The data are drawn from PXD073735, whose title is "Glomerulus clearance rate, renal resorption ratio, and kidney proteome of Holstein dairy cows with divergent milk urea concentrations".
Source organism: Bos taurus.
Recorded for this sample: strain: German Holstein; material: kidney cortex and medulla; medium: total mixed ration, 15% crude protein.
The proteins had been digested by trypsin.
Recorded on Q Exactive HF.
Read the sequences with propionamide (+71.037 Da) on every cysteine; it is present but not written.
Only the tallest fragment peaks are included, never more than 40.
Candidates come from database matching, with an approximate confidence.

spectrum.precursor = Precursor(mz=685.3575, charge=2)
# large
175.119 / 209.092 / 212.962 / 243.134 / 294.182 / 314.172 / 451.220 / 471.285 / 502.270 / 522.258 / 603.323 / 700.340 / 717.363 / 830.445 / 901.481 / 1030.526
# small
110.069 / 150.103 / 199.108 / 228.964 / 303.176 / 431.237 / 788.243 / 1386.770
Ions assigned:
| m/z | ion |
|---|---|
| 175.119 | y1 |
| 199.108 | a2 |
| 209.092 | b2-H2O |
| 243.134 | internal-IE |
| 303.176 | y3 |
| 314.172 | internal-IEA |
| 431.237 | y4 |
| 451.220 | b4-H2O |
| 502.270 | y5 |
| 522.258 | b5-H2O |
| 603.323 | y6 |
| 700.340 | y7-NH3 |
| 717.363 | y7 |
| 830.445 | y8 |
| 901.481 | y9 |
| 1030.526 | y10 |
Call: EPIEALNTAQGAR (prob. 99%)
Modifications: none
Mass error: +0.5 ppm
Matched intensity: 79%
Backbone bonds with an ion: 9 of 12
From protein: Transmembrane protein 65 (TMEM65, Q0VCH8)
Position in protein: 57-69
Species: Bos taurus
Neutral mass: 1368.700 Da